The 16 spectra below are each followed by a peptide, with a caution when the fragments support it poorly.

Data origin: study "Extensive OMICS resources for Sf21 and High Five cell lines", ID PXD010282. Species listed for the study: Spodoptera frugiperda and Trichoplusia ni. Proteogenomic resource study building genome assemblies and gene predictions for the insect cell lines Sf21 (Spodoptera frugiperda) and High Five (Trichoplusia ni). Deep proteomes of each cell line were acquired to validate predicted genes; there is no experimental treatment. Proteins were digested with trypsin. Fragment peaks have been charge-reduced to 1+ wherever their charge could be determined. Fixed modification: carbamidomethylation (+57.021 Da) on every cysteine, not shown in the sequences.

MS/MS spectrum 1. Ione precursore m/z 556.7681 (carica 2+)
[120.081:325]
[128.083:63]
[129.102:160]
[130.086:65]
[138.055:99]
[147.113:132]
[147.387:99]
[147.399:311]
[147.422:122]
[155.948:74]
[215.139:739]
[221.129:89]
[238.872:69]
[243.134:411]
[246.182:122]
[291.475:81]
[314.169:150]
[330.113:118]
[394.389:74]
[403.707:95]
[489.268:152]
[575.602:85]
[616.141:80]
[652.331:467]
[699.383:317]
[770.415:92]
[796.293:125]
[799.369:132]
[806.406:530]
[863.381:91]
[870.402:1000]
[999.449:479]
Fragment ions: {"y1 +K": 147.113, "y2 +V": 246.182, "y5 +GGE": 489.268, "y6 +Y": 652.331, "y7 +M[Oxidation]": 799.369, "y8 +A": 870.402, "y9 +E": 999.449, "b2 +IE": 243.134, "b3 +A": 314.169, "y1-H2O": 129.102, "y1-NH3": 130.086, "y8-CH4SO": 806.406, "a2": 215.139}
Top hit: IEAM[Oxidation]YGGEVK (prob. 0.99)
PTMs: oxidation on M4
Precursor error: -0.3 ppm
Order not shown by the fragments: G6-E8

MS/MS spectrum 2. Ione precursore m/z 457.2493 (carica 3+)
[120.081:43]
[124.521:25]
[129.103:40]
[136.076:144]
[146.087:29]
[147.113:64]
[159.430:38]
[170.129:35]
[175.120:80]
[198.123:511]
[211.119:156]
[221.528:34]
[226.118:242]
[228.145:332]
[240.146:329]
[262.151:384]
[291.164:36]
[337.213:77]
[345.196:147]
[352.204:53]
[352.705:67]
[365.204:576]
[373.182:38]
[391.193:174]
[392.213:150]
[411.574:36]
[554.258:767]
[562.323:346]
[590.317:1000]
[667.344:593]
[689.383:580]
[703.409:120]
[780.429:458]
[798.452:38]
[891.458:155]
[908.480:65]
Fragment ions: {"y1 +R": 175.120, "y2 +S": 262.151, "y3 +E": 391.193, "y4 +Y": 554.258, "y5 +L": 667.344, "y6 +L": 780.429, "y7 +Q": 908.480, "b2 +AR": 228.145, "b3 +H": 365.204, "b5 +PQ": 590.317, "b6 +L": 703.409, "b6++": 352.204, "y3-H2O": 373.182, "y7-NH3": 891.458, "b2-NH3": 211.119, "a3": 337.213, "a5": 562.323, "int PQ-CO": 198.123, "int PQ": 226.118, "Imm-Y": 136.076}
Top hit: ARHPQLLYESR (prob. 0.99)
PTMs: none
Precursor error: -0.1 ppm
Order not shown by the fragments: A1-R2

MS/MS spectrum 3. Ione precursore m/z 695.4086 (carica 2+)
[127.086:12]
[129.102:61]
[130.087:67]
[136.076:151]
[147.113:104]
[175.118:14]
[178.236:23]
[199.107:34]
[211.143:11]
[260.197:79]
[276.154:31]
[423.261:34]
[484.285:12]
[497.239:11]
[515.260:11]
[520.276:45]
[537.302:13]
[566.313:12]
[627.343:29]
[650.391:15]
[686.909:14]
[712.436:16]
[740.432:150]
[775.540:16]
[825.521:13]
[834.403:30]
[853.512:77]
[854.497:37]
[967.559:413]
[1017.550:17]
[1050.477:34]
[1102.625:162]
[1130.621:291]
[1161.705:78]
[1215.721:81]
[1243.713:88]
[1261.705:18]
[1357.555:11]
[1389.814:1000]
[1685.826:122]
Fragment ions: {"y1 +K": 147.113, "y2 +L": 260.197, "y3 +Y": 423.261, "y4 +N": 537.302, "y5 +L": 650.391, "y9": 1161.705, "b5": 627.343, "b6 +I": 740.432, "b7 +L": 853.512, "b8 +N": 967.559, "b8++": 484.285, "b9 +Y": 1130.621, "b10 +L": 1243.713, "y1-H2O": 129.102, "y1-NH3": 130.087, "y4-NH3": 520.276, "b4-NH3": 497.239, "a6": 712.436, "a7": 825.521, "a9": 1102.625, "p": 1389.814, "Imm-Y": 136.076}
Top hit: IDRELILNYLK (prob. 0.99)
PTMs: none
Precursor error: -0.1 ppm
Order not shown by the fragments: I1-D2, R3-L5

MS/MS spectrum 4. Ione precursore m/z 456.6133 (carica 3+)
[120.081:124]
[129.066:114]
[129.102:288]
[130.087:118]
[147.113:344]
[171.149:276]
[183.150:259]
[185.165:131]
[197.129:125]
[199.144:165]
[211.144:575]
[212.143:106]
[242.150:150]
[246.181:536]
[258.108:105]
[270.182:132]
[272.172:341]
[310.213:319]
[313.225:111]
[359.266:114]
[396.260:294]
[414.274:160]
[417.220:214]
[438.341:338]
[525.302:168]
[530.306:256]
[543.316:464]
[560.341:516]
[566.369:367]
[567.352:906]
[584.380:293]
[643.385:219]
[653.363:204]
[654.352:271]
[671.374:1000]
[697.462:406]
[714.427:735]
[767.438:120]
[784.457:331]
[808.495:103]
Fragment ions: {"y1 +K": 147.113, "y2 +V": 246.181, "y3 +L": 359.266, "y5 +QP": 584.380, "y6 +I": 697.462, "b3 +KLA": 313.225, "b4 +T": 414.274, "b5 +E": 543.316, "b6 +Q": 671.374, "b7 +I": 784.457, "y1-H2O": 129.102, "y1-NH3": 130.087, "y5-NH3": 567.352, "y7-NH3": 808.495, "b4-H2O": 396.260, "b5-H2O": 525.302, "b6-H2O": 653.363, "b6-NH3": 654.352, "b7-NH3": 767.438, "int PL-CO": 183.150, "int PL": 211.144, "int QI": 242.150, "int EQ": 258.108, "int PLV": 310.213}
Top hit: KLATEQIQPLVK (prob. 0.99)
PTMs: none
Precursor error: -0.2 ppm
Order not shown by the fragments: K1-A3, Q8-P9

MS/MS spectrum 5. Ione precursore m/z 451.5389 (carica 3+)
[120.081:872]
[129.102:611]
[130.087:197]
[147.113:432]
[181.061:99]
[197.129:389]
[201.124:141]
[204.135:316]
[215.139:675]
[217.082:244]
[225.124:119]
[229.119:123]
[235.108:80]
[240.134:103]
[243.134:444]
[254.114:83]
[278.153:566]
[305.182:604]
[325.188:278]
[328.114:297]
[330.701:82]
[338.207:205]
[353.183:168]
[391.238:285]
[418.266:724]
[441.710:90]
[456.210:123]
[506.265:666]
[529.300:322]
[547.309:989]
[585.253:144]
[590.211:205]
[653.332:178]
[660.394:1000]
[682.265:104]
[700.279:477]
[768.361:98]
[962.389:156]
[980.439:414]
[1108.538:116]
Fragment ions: {"y1 +K": 147.113, "y2 +M": 278.153, "y3 +I": 391.238, "y4 +D": 506.265, "y5 +F": 653.332, "y6 +D": 768.361, "y8 +PD": 980.439, "y9 +K": 1108.538, "b5": 585.253, "b6 +D": 700.279, "y1-H2O": 129.102, "y1-NH3": 130.087, "b6-H2O": 682.265, "a2": 217.082, "int PDD": 328.114, "int KPDD": 456.210, "int PDDFD": 590.211, "Imm-F": 120.081}
Top hit: DEKPDDFDIMK (prob. 0.99)
PTMs: none
Precursor error: -1.3 ppm
Order not shown by the fragments: D1-E2, P4-D5

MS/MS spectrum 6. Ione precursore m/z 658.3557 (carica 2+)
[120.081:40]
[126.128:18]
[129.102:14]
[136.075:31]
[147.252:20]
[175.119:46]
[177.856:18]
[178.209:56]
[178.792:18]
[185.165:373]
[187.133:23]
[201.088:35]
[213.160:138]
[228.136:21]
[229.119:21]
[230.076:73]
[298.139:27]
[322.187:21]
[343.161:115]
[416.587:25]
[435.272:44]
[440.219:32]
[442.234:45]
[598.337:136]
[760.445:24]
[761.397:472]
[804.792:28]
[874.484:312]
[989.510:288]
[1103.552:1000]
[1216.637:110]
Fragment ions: {"y1 +R": 175.119, "y2 +F": 322.187, "y3 +L": 435.272, "y4 +Y": 598.337, "y5 +Y": 761.397, "y6 +L": 874.484, "y7 +D": 989.510, "y8 +N": 1103.552, "y9 +L": 1216.637, "b2 +VL": 213.160, "b4 +ND": 442.234, "a2": 185.165, "int LN": 228.136, "int DL": 229.119, "int ND": 230.076, "int LND": 343.161, "int LYY": 440.219, "Imm-F": 120.081, "Imm-Y": 136.075}
Top hit: VLNDLYYLFR (prob. 0.99)
PTMs: none
Precursor error: -0.3 ppm
Order not shown by the fragments: none

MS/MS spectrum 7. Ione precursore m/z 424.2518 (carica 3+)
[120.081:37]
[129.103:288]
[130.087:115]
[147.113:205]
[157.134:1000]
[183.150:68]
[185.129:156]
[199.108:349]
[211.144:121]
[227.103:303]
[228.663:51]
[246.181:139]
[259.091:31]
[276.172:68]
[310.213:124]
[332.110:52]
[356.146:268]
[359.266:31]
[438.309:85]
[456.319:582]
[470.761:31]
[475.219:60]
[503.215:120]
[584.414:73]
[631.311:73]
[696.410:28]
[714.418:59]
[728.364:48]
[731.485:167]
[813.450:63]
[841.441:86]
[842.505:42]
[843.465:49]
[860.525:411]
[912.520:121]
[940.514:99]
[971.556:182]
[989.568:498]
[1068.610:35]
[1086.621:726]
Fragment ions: {"y1 +K": 147.113, "y2 +V": 246.181, "y3 +L": 359.266, "y4 +P": 456.319, "y4++": 228.663, "y5 +K": 584.414, "y6 +F": 731.485, "y7 +E": 860.525, "y8 +E": 989.568, "y9 +P": 1086.621, "b2 +AI": 185.129, "y1-H2O": 129.103, "y1-NH3": 130.087, "y4-H2O": 438.309, "y8-H2O": 971.556, "y9-H2O": 1068.610, "a2": 157.134, "int IP-CO": 183.150, "int PE-CO": 199.108, "int IP": 211.144, "int PE": 227.103, "int EE": 259.091, "int FK": 276.172, "int PLV": 310.213, "int PEE": 356.146, "int PEEF": 503.215, "int PEEFK": 631.311, "int PEEFKP": 728.364, "Imm-F": 120.081}
Top hit: AIPEEFKPLVK (prob. 0.99)
PTMs: none
Precursor error: +0.2 ppm
Order not shown by the fragments: A1-I2

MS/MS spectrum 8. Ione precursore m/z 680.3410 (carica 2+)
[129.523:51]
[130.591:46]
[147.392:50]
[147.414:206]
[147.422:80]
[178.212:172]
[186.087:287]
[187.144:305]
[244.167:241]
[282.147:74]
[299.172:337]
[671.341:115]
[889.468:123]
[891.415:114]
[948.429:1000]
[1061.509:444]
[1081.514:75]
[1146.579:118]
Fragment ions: {"y2 +PK": 244.167, "y8": 891.415, "y9 +G": 948.429, "y10 +L": 1061.509, "b2 +QG": 186.087, "b3 +L": 299.172, "b7": 671.341, "b3-NH3": 282.147}
Top hit: QGLLGSDSQETPK (prob. 0.99)
PTMs: none
Precursor error: -0.2 ppm
Order not shown by the fragments: Q1-G2, S6-D7, S8-T11, P12-K13

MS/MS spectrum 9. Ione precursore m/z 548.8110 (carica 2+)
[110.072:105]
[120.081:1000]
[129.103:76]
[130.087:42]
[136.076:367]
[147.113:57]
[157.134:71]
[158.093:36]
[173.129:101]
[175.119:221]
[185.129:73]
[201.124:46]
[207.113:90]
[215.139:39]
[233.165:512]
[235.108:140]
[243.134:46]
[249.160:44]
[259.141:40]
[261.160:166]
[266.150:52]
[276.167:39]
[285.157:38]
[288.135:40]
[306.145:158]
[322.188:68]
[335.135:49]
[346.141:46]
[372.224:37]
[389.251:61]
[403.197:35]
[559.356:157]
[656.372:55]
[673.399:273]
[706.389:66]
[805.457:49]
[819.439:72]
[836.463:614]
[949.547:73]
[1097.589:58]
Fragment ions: {"y1 +R": 175.119, "y2 +T": 276.167, "y3 +L": 389.251, "y5 +GL": 559.356, "y6 +N": 673.399, "y7 +Y": 836.463, "y8 +L": 949.547, "b2 +FL": 261.160, "y1-NH3": 158.093, "y2-NH3": 259.141, "y3-NH3": 372.224, "y6-NH3": 656.372, "y7-NH3": 819.439, "a2": 233.165, "int LT": 215.139, "int NGL": 285.157, "int YNG": 335.135, "Imm-F": 120.081, "Imm-Y": 136.076}
Top hit: FLYNGLLTR (prob. 0.99)
PTMs: none
Precursor error: -0.2 ppm
Order not shown by the fragments: G5-L6

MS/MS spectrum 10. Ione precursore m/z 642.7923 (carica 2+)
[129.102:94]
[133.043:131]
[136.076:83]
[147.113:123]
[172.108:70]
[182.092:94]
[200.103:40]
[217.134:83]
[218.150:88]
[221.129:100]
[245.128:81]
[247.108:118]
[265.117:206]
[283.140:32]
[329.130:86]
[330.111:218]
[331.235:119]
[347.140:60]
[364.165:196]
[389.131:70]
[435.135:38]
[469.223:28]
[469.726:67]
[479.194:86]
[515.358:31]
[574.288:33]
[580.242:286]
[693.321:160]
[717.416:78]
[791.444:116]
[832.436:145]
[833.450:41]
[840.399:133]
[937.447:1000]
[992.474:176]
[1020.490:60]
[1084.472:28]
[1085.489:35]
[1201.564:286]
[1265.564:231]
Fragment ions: {"y1 +K": 147.113, "y2 +A": 218.150, "y3 +I": 331.235, "y5 +AI": 515.358, "y7 +SD": 717.416, "y8 +D": 832.436, "y9 +C": 992.474, "y1-H2O": 129.102, "b3-H2O": 435.135, "a2": 265.117, "int DSDA": 389.131, "Imm-C(cam)": 133.043, "Imm-Y": 136.076}
Top hit: EYCDSDAIIAK (prob. 0.99)
PTMs: only the fixed ones
Precursor error: -0.2 ppm
Order not shown by the fragments: E1-Y2, S5-D6, A7-I8
Probably co-isolated: QAM[Oxidation]PFITDGCK (2+), giving b2 200.103, b3 347.140, y3 364.165, y4 479.194, y5 580.242, y6 693.321, y7 840.399, y8 937.447

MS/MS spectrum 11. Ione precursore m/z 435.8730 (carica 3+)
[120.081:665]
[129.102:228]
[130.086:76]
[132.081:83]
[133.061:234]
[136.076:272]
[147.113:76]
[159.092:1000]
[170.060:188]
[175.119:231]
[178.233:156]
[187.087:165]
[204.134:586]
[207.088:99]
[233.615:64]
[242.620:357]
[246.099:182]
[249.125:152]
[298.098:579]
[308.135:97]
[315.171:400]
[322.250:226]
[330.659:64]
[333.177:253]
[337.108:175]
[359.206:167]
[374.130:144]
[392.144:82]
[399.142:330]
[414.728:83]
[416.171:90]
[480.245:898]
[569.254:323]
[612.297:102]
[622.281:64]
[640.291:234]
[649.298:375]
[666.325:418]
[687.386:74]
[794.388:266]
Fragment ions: {"y1 +K": 147.113, "y2 +G": 204.134, "y3 +E": 333.177, "y4 +F": 480.245, "y5 +W": 666.325, "y7 +GA": 794.388, "b2 +HC": 298.098, "b3 +T": 399.142, "b5 +IG": 569.254, "b6 +A": 640.291, "y1-H2O": 129.102, "y1-NH3": 130.086, "y3-H2O": 315.171, "y5-NH3": 649.298, "b6-H2O": 622.281, "a6": 612.297, "Imm-F": 120.081, "Imm-W": 159.092}
Top hit: HCTIGAWFEGK (prob. 0.99)
PTMs: only the fixed ones
Precursor error: -0.0 ppm
Order not shown by the fragments: H1-C2

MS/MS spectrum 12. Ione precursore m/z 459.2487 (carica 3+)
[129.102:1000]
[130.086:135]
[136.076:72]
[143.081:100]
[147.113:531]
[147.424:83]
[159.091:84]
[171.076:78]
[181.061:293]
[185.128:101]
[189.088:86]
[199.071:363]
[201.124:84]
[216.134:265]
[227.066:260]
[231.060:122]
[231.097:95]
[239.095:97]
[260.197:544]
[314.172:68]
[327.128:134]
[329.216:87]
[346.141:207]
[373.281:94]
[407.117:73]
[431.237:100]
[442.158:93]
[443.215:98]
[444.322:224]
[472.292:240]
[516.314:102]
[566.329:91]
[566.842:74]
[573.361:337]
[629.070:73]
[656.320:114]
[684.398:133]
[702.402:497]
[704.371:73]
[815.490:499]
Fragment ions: {"y1 +K": 147.113, "y2 +L": 260.197, "y3 +L": 373.281, "y4 +A": 444.322, "y5 +E": 573.361, "y6 +E": 702.402, "y7 +I": 815.490, "y8++ +K": 472.292, "y10++ +TS": 566.329, "y1-H2O": 129.102, "y1-NH3": 130.086, "y6-H2O": 684.398, "b2-H2O": 227.066, "b6-H2O": 656.320, "int TS-H2O": 171.076, "int AL": 185.128, "int TS": 189.088, "int SK": 216.134, "int EAL": 314.172, "int SKI": 329.216, "int IEEA": 443.215}
Top hit: EDTSKIEEALLK (prob. 0.99)
PTMs: none
Precursor error: +0.0 ppm
Order not shown by the fragments: E1-D2, T3-S4

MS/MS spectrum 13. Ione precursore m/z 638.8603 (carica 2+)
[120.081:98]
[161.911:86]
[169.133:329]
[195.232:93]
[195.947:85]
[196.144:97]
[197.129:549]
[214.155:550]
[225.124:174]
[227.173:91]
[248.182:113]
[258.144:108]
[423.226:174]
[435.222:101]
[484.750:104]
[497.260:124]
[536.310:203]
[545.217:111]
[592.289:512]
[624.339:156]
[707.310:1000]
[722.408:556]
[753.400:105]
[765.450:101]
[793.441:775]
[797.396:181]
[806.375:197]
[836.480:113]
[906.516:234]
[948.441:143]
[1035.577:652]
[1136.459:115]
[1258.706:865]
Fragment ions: {"y3 +FEK": 423.226, "y4 +L": 536.310, "y6 +SV": 722.408, "y7 +A": 793.441, "y8 +L": 906.516, "y9 +E": 1035.577, "y2-H2O": 258.144, "b2-NH3": 225.124, "b6-H2O": 624.339, "b8-H2O": 836.480, "a2": 214.155, "Imm-F": 120.081}
Top hit: QIELASVLFEK (prob. 0.60); or QIEIASVLFEK (prob. 0.40)

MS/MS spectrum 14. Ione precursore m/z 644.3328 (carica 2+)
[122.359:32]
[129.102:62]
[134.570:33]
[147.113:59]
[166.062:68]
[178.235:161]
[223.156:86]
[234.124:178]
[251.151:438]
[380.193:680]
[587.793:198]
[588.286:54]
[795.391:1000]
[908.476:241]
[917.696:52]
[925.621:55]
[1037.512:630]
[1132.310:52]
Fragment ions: {"y1 +K": 147.113, "y7": 795.391, "y8 +I": 908.476, "y9 +E": 1037.512, "y10++ +H": 587.793, "b2 +LH": 251.151, "b3 +E": 380.193, "y1-H2O": 129.102, "a2": 223.156}
Top hit: LHEIPFSSETK (prob. 0.99)
PTMs: none
Precursor error: +0.3 ppm
Order not shown by the fragments: P5-T10

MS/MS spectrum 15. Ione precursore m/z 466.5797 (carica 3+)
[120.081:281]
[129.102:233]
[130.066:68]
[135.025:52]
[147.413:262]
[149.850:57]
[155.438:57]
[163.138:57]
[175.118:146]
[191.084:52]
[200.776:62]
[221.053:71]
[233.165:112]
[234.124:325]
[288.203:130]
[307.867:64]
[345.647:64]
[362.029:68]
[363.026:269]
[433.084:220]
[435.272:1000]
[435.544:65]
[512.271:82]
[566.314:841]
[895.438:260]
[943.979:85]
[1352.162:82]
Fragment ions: {"y1 +R": 175.118, "y2 +L": 288.203, "y3 +F": 435.272, "y4 +M": 566.314, "y7 +DDV": 895.438, "y8++ +K": 512.271, "a2": 234.124, "Imm-F": 120.081}
Top hit: NFIKDDVMFLR (prob. 0.50); or NFIKDDVMFIR (prob. 0.50)

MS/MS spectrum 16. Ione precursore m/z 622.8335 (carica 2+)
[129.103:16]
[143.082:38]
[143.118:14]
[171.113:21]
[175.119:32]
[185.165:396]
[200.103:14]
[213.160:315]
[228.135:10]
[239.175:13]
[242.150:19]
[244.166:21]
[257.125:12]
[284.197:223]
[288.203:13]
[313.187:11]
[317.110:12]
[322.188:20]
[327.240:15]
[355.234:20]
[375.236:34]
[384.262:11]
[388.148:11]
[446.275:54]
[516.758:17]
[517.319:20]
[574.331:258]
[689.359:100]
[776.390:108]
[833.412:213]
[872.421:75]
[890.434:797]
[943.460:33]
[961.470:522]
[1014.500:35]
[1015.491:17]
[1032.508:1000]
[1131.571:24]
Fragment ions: {"y1 +R": 175.119, "y2 +L": 288.203, "y3 +S": 375.236, "y4 +A": 446.275, "y6 +GA": 574.331, "y7 +D": 689.359, "y8 +S": 776.390, "y9 +G": 833.412, "y10 +G": 890.434, "y11 +A": 961.470, "y12 +A": 1032.508, "y12++": 516.758, "y13 +V": 1131.571, "b2 +LV": 213.160, "b3 +A": 284.197, "b4 +A": 355.234, "y10-H2O": 872.421, "y11-H2O": 943.460, "y12-H2O": 1014.500, "a2": 185.165, "a4": 327.240, "int AA": 143.082, "int VA-CO": 143.118, "int VA": 171.113, "int AAG": 200.103, "int VAA": 242.150, "int AAGG": 257.125, "int GGSD": 317.110}
Top hit: LVAAGGSDGAASLR (prob. 0.99)
PTMs: none
Precursor error: +0.3 ppm
Order not shown by the fragments: G9-A10